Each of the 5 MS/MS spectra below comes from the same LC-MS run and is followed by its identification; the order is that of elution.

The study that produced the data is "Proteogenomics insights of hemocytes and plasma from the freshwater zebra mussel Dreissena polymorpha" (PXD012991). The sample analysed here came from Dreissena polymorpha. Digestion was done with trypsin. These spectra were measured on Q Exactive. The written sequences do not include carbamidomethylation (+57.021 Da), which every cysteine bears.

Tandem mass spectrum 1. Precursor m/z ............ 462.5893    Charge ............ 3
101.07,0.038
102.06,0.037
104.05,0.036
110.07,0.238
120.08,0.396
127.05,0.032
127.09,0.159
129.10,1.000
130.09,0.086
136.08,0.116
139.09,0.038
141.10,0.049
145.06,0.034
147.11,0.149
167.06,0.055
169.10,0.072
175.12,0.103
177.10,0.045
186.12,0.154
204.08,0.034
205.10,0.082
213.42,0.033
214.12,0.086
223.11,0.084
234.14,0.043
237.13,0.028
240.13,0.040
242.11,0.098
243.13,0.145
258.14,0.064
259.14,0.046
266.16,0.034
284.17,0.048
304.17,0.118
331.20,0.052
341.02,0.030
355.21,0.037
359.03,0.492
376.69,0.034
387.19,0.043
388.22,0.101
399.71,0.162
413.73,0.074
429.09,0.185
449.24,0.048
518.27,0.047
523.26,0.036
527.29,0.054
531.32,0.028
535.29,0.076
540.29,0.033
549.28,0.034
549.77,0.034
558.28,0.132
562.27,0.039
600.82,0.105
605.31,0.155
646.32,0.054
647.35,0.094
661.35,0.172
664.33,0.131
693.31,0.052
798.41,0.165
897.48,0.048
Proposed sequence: GKFGVVHGSIQEK (confidence 0.99)
Peak assignments:
101.07,0.038 "imm. Q"
102.06,0.037 "imm. E"
104.05,0.036 "n/a"
110.07,0.238 "imm. H"
120.08,0.396 "imm. F"
127.05,0.032 "n/a"
127.09,0.159 "n/a"
129.10,1.000 "y1-H2O"
130.09,0.086 "y1-NH3"
136.08,0.116 "n/a"
139.09,0.038 "n/a"
141.10,0.049 "n/a"
145.06,0.034 "n/a"
147.11,0.149 "y1"
167.06,0.055 "n/a"
169.10,0.072 "b2-NH3"
175.12,0.103 "n/a"
177.10,0.045 "n/a"
186.12,0.154 "b2"
204.08,0.034 "n/a"
205.10,0.082 "n/a"
213.42,0.033 "n/a"
214.12,0.086 "n/a"
223.11,0.084 "n/a"
234.14,0.043 "n/a"
237.13,0.028 "n/a"
240.13,0.040 "n/a"
242.11,0.098 "n/a"
243.13,0.145 "n/a"
258.14,0.064 "y2-H2O"
259.14,0.046 "n/a"
266.16,0.034 "n/a"
284.17,0.048 "n/a"
304.17,0.118 "internal-FGV"
331.20,0.052 "n/a"
341.02,0.030 "n/a"
355.21,0.037 "n/a"
359.03,0.492 "n/a"
376.69,0.034 "n/a"
387.19,0.043 "y3-NH3"
388.22,0.101 "n/a"
399.71,0.162 "y7++"
413.73,0.074 "n/a"
429.09,0.185 "n/a"
449.24,0.048 "y8++"
518.27,0.047 "n/a"
523.26,0.036 "n/a"
527.29,0.054 "y10++"
531.32,0.028 "n/a"
535.29,0.076 "n/a"
540.29,0.033 "n/a"
549.28,0.034 "n/a"
549.77,0.034 "n/a"
558.28,0.132 "n/a"
562.27,0.039 "n/a"
600.82,0.105 "y11++"
605.31,0.155 "n/a"
646.32,0.054 "n/a"
647.35,0.094 "n/a"
661.35,0.172 "y6"
664.33,0.131 "n/a"
693.31,0.052 "n/a"
798.41,0.165 "y7"
897.48,0.048 "y8"

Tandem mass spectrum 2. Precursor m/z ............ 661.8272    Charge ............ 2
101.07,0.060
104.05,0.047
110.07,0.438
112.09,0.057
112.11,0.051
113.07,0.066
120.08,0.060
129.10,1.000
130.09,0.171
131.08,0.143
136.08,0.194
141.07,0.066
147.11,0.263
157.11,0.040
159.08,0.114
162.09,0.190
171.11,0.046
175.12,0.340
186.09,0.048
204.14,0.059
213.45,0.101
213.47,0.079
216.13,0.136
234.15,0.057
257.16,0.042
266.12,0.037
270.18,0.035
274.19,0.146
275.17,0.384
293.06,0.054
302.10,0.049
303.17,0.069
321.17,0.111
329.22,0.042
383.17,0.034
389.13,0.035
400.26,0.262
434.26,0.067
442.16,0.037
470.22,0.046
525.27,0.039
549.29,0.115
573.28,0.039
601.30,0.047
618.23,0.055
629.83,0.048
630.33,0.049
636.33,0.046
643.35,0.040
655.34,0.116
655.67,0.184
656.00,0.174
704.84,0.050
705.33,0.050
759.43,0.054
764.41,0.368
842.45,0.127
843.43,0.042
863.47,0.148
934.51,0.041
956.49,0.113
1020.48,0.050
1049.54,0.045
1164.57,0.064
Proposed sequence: GTDDAVSKDLSSK (confidence 0.99)
Peak assignments:
101.07,0.060 "n/a"
104.05,0.047 "n/a"
110.07,0.438 "n/a"
112.09,0.057 "n/a"
112.11,0.051 "n/a"
113.07,0.066 "n/a"
120.08,0.060 "n/a"
129.10,1.000 "y1-H2O"
130.09,0.171 "y1-NH3"
131.08,0.143 "a2"
136.08,0.194 "n/a"
141.07,0.066 "b2-H2O"
147.11,0.263 "y1"
157.11,0.040 "n/a"
159.08,0.114 "b2"
162.09,0.190 "n/a"
171.11,0.046 "n/a"
175.12,0.340 "n/a"
186.09,0.048 "n/a"
204.14,0.059 "n/a"
213.45,0.101 "n/a"
213.47,0.079 "n/a"
216.13,0.136 "y2-H2O"
234.15,0.057 "y2"
257.16,0.042 "n/a"
266.12,0.037 "n/a"
270.18,0.035 "n/a"
274.19,0.146 "n/a"
275.17,0.384 "n/a"
293.06,0.054 "n/a"
302.10,0.049 "internal-DDA"
303.17,0.069 "y3-H2O"
321.17,0.111 "y3"
329.22,0.042 "n/a"
383.17,0.034 "n/a"
389.13,0.035 "b4"
400.26,0.262 "n/a"
434.26,0.067 "y4"
442.16,0.037 "b5-H2O"
470.22,0.046 "n/a"
525.27,0.039 "y10++"
549.29,0.115 "y5"
573.28,0.039 "n/a"
601.30,0.047 "n/a"
618.23,0.055 "n/a"
629.83,0.048 "n/a"
630.33,0.049 "n/a"
636.33,0.046 "n/a"
643.35,0.040 "n/a"
655.34,0.116 "n/a"
655.67,0.184 "n/a"
656.00,0.174 "n/a"
704.84,0.050 "n/a"
705.33,0.050 "n/a"
759.43,0.054 "n/a"
764.41,0.368 "y7"
842.45,0.127 "n/a"
843.43,0.042 "n/a"
863.47,0.148 "y8"
934.51,0.041 "y9"
956.49,0.113 "n/a"
1020.48,0.050 "n/a"
1049.54,0.045 "y10"
1164.57,0.064 "y11"

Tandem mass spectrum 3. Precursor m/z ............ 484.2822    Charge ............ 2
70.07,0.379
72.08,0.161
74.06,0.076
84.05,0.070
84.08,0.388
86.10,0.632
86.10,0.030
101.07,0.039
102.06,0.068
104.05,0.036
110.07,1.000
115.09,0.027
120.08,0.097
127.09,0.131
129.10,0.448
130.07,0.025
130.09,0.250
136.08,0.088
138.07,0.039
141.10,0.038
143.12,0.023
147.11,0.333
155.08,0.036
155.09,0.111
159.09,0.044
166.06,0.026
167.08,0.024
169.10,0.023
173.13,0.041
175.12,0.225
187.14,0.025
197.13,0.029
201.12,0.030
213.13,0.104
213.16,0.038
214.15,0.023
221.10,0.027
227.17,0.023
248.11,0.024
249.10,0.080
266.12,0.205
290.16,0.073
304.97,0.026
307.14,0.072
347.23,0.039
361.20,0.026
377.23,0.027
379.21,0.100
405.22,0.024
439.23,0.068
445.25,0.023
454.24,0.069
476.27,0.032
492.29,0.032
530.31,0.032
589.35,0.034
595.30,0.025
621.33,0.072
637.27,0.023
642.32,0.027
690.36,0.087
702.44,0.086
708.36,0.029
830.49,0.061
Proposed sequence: HQIIESIK (confidence 0.99)
Peak assignments:
70.07,0.379 "n/a"
72.08,0.161 "n/a"
74.06,0.076 "n/a"
84.05,0.070 "imm. E-H2O"
84.08,0.388 "imm. K-NH3"
86.10,0.632 "imm. L/I"
86.10,0.030 "n/a"
101.07,0.039 "imm. Q"
102.06,0.068 "imm. E"
104.05,0.036 "n/a"
110.07,1.000 "imm. H"
115.09,0.027 "n/a"
120.08,0.097 "n/a"
127.09,0.131 "n/a"
129.10,0.448 "y1-H2O"
130.07,0.025 "n/a"
130.09,0.250 "y1-NH3"
136.08,0.088 "n/a"
138.07,0.039 "n/a"
141.10,0.038 "n/a"
143.12,0.023 "n/a"
147.11,0.333 "y1"
155.08,0.036 "n/a"
155.09,0.111 "n/a"
159.09,0.044 "n/a"
166.06,0.026 "n/a"
167.08,0.024 "n/a"
169.10,0.023 "n/a"
173.13,0.041 "internal-SI-CO"
175.12,0.225 "n/a"
187.14,0.025 "n/a"
197.13,0.029 "n/a"
201.12,0.030 "internal-SI"
213.13,0.104 "n/a"
213.16,0.038 "n/a"
214.15,0.023 "n/a"
221.10,0.027 "n/a"
227.17,0.023 "internal-II"
248.11,0.024 "b2-H2O"
249.10,0.080 "b2-NH3"
266.12,0.205 "b2"
290.16,0.073 "n/a"
304.97,0.026 "n/a"
307.14,0.072 "n/a"
347.23,0.039 "y3"
361.20,0.026 "b3-H2O"
377.23,0.027 "n/a"
379.21,0.100 "b3"
405.22,0.024 "n/a"
439.23,0.068 "n/a"
445.25,0.023 "n/a"
454.24,0.069 "n/a"
476.27,0.032 "y4"
492.29,0.032 "b4"
530.31,0.032 "n/a"
589.35,0.034 "y5"
595.30,0.025 "n/a"
621.33,0.072 "b5"
637.27,0.023 "n/a"
642.32,0.027 "n/a"
690.36,0.087 "b6-H2O"
702.44,0.086 "y6"
708.36,0.029 "b6"
830.49,0.061 "y7"

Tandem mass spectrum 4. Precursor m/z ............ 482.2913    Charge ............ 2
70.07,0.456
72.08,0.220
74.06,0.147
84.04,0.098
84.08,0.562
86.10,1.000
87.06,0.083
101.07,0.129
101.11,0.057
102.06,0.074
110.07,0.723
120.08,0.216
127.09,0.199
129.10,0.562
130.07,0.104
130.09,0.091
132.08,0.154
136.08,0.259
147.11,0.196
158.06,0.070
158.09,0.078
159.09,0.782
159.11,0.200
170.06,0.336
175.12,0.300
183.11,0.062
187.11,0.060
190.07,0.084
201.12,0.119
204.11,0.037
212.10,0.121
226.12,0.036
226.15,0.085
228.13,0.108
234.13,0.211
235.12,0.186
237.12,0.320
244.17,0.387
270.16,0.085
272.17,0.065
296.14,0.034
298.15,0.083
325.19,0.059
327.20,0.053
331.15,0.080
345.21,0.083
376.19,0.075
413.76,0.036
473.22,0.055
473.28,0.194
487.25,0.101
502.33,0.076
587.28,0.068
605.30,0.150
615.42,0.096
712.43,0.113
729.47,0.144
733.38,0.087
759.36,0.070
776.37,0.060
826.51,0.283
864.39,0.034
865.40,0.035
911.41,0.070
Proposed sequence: HPNIITLR (confidence 0.99)
Peak assignments:
70.07,0.456 "imm. P"
72.08,0.220 "n/a"
74.06,0.147 "imm. T"
84.04,0.098 "n/a"
84.08,0.562 "n/a"
86.10,1.000 "imm. L/I"
87.06,0.083 "imm. N"
101.07,0.129 "n/a"
101.11,0.057 "n/a"
102.06,0.074 "n/a"
110.07,0.723 "imm. H"
120.08,0.216 "n/a"
127.09,0.199 "n/a"
129.10,0.562 "n/a"
130.07,0.104 "n/a"
130.09,0.091 "n/a"
132.08,0.154 "n/a"
136.08,0.259 "n/a"
147.11,0.196 "n/a"
158.06,0.070 "n/a"
158.09,0.078 "y1-NH3"
159.09,0.782 "n/a"
159.11,0.200 "n/a"
170.06,0.336 "n/a"
175.12,0.300 "y1"
183.11,0.062 "n/a"
187.11,0.060 "n/a"
190.07,0.084 "n/a"
201.12,0.119 "n/a"
204.11,0.037 "n/a"
212.10,0.121 "n/a"
226.12,0.036 "n/a"
226.15,0.085 "n/a"
228.13,0.108 "n/a"
234.13,0.211 "n/a"
235.12,0.186 "b2"
237.12,0.320 "n/a"
244.17,0.387 "n/a"
270.16,0.085 "n/a"
272.17,0.065 "n/a"
296.14,0.034 "n/a"
298.15,0.083 "n/a"
325.19,0.059 "internal-PNI"
327.20,0.053 "n/a"
331.15,0.080 "b3-H2O"
345.21,0.083 "n/a"
376.19,0.075 "n/a"
413.76,0.036 "y7++"
473.22,0.055 "n/a"
473.28,0.194 "p-H2O++"
487.25,0.101 "n/a"
502.33,0.076 "y4"
587.28,0.068 "n/a"
605.30,0.150 "n/a"
615.42,0.096 "y5"
712.43,0.113 "y6-NH3"
729.47,0.144 "y6"
733.38,0.087 "n/a"
759.36,0.070 "n/a"
776.37,0.060 "n/a"
826.51,0.283 "y7"
864.39,0.034 "n/a"
865.40,0.035 "n/a"
911.41,0.070 "n/a"

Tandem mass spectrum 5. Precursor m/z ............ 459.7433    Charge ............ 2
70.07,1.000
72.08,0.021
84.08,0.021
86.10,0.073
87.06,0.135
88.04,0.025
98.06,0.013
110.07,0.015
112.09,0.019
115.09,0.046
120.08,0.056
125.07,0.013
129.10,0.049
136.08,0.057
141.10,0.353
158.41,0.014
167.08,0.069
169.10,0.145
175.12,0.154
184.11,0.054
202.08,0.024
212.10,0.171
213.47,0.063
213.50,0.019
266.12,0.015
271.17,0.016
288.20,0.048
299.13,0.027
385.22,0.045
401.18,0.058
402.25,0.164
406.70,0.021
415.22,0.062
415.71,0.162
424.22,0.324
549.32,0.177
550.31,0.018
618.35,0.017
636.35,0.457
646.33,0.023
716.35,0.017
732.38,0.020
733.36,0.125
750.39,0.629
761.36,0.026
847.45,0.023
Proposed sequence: APNSFNLR (confidence 0.99)
Peak assignments:
70.07,1.000 "imm. P"
72.08,0.021 "n/a"
84.08,0.021 "n/a"
86.10,0.073 "imm. L/I"
87.06,0.135 "imm. N"
88.04,0.025 "n/a"
98.06,0.013 "n/a"
110.07,0.015 "n/a"
112.09,0.019 "imm. R-NH3"
115.09,0.046 "n/a"
120.08,0.056 "imm. F"
125.07,0.013 "n/a"
129.10,0.049 "n/a"
136.08,0.057 "n/a"
141.10,0.353 "a2"
158.41,0.014 "n/a"
167.08,0.069 "n/a"
169.10,0.145 "b2"
175.12,0.154 "y1"
184.11,0.054 "internal-PN-CO"
202.08,0.024 "internal-NS"
212.10,0.171 "internal-PN"
213.47,0.063 "n/a"
213.50,0.019 "n/a"
266.12,0.015 "b3-NH3"
271.17,0.016 "y2-NH3"
288.20,0.048 "y2"
299.13,0.027 "internal-PNS"
385.22,0.045 "y3-NH3"
401.18,0.058 "n/a"
402.25,0.164 "y3"
406.70,0.021 "n/a"
415.22,0.062 "y7-H2O++"
415.71,0.162 "y7-NH3++"
424.22,0.324 "y7++"
549.32,0.177 "y4"
550.31,0.018 "n/a"
618.35,0.017 "n/a"
636.35,0.457 "y5"
646.33,0.023 "n/a"
716.35,0.017 "n/a"
732.38,0.020 "y6-H2O"
733.36,0.125 "y6-NH3"
750.39,0.629 "y6"
761.36,0.026 "n/a"
847.45,0.023 "y7"